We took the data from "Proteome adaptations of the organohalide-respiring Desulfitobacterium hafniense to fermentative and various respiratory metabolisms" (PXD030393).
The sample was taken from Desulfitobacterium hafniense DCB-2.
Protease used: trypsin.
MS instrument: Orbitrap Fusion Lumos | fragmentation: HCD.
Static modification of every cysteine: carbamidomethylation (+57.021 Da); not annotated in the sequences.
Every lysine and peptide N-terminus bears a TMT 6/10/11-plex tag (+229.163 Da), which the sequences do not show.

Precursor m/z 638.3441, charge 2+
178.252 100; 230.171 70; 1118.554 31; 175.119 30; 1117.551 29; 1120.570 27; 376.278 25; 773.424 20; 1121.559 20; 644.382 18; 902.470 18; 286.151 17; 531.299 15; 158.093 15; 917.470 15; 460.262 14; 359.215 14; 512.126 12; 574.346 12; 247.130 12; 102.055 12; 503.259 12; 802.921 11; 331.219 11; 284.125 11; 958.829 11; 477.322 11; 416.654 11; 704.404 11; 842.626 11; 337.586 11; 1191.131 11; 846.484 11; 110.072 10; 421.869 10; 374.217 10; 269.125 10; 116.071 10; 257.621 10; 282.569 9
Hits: {"ETAIEEAQR": "99%"}
Mods: only the fixed ones | Chemical formula: C50[13C]4H91N14[15N]O20 | Monoisotopic mass: 1274.6669 Da | Precursor error: +5.3 ppm | Protein's organism: Desulfitobacterium hafniense | Precursor neutral mass: 1274.674 Da | Termini: one end was not made by the enzyme | Residues the ladder does not order: A7-Q8
Matched peaks: 175.119 (y1), 374.217 (y3), 503.259 (y4), 917.470 (y8), 359.215 (b1), 460.262 (b2), 531.299 (b3), 644.382 (b4), 773.424 (b5), 902.470 (b6), 158.093 (y1-17), 286.151 (y2-17), 331.219 (a1), 102.055 (imm E), 230.171 (cleaved tag)